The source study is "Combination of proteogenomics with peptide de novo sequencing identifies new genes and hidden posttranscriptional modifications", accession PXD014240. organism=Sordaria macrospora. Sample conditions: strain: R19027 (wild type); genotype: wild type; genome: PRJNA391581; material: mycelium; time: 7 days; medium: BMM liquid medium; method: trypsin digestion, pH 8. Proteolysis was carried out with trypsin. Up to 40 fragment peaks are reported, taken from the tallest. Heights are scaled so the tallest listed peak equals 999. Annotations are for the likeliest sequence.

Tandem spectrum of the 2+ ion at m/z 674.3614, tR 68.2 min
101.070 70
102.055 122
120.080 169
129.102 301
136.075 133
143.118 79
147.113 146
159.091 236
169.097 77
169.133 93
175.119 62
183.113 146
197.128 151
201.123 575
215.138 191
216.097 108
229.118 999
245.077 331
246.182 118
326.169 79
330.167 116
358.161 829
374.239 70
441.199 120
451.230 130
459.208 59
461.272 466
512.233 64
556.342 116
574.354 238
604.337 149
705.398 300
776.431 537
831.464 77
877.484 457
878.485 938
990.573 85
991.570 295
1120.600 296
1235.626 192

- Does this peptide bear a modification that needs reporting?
  No modifications to list.

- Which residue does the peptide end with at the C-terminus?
  Lysine, i.e. K.

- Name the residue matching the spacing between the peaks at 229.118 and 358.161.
  A residue mass of 129.043, that of glutamate (E), matches the observed gap of 129.043.

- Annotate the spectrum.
  y1 +K = 147.11 | y2 +V = 246.18 | y3 +Q = 374.24 | y4 +S = 461.27 | y5 +I = 574.35 | y6 +M = 705.40 | y7 +A = 776.43 | y8 +T = 877.48 | y9 +L = 990.57 | b2 +ID = 229.12 | b3 +E = 358.16 | y1-H2O = 129.10 | y5-H2O = 556.34 | a2 = 201.12 | a3 = 330.17 | internal LT-H2O = 197.13 | internal LT = 215.14 | internal SQ = 216.10 | internal DE = 245.08 | internal DELT = 459.21 | imm. Q = 101.07 | imm. E = 102.06

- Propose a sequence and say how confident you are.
  #1 IDELTAMISQVK (0.99)

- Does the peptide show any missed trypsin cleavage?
  No missed sites.

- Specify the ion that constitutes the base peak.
  The ion b2 gives the peak at m/z 229.118; it corresponds to the first 2 residues (ID), charge 1+.

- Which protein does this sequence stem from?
  Nucleoprotein TPR/MLP1 domain-containing protein (SMACR_00642, A0A8S8ZY40), residues 884 to 895.

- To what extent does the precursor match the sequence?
  Error -2.5 ppm vs. calculated m/z 674.3631.